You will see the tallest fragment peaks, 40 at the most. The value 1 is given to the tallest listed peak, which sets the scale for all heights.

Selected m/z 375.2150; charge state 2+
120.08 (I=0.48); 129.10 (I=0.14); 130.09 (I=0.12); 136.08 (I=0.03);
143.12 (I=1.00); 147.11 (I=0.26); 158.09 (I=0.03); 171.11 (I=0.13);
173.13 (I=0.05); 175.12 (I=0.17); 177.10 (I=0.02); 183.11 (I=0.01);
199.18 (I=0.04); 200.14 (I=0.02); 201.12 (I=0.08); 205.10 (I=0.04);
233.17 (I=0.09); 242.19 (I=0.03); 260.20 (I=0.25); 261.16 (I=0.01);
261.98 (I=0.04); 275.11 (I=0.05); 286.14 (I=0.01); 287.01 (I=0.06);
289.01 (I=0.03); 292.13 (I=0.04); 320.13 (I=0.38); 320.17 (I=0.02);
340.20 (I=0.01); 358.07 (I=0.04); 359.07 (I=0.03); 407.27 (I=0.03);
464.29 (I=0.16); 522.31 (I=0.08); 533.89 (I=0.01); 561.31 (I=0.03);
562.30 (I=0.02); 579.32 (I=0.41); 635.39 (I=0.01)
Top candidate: GLDGFIK
Confidence: 0.99
Elemental formula: C35H56N8O10 | Intensity explained: 81% | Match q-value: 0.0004 | Precursor neutral mass: 748.415 Da
Ions assigned:
120.08 (I=0.48) (immonium F); 129.10 (I=0.14) (y1-H2O); 130.09 (I=0.12) (y1-NH3); 136.08 (I=0.03) (?);
143.12 (I=1.00) (a2); 147.11 (I=0.26) (y1); 158.09 (I=0.03) (?); 171.11 (I=0.13) (b2);
173.13 (I=0.05) (?); 175.12 (I=0.17) (?); 177.10 (I=0.02) (internal-GF-CO); 183.11 (I=0.01) (?);
199.18 (I=0.04) (?); 200.14 (I=0.02) (?); 201.12 (I=0.08) (?); 205.10 (I=0.04) (internal-GF);
233.17 (I=0.09) (internal-FI-CO); 242.19 (I=0.03) (y2-H2O); 260.20 (I=0.25) (y2); 261.16 (I=0.01) (internal-FI);
261.98 (I=0.04) (?); 275.11 (I=0.05) (?); 286.14 (I=0.01) (b3); 287.01 (I=0.06) (?);
289.01 (I=0.03) (?); 292.13 (I=0.04) (?); 320.13 (I=0.38) (internal-DGF); 320.17 (I=0.02) (?);
340.20 (I=0.01) (?); 358.07 (I=0.04) (?); 359.07 (I=0.03) (?); 407.27 (I=0.03) (y3);
464.29 (I=0.16) (y4); 522.31 (I=0.08) (?); 533.89 (I=0.01) (?); 561.31 (I=0.03) (y5-H2O);
562.30 (I=0.02) (?); 579.32 (I=0.41) (y5); 635.39 (I=0.01) (?)

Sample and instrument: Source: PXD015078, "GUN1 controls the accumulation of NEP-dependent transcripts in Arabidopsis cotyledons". Organism of origin: Arabidopsis thaliana. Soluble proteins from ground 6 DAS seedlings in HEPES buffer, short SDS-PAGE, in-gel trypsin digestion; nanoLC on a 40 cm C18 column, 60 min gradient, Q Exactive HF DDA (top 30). The sample: strain: Col-0; genotype: wild type; material: seedlings (cotyledons); treatment: none (no lincomycin); time: 6 days after sowing; extract: soluble protein fraction. The digesting enzyme was trypsin.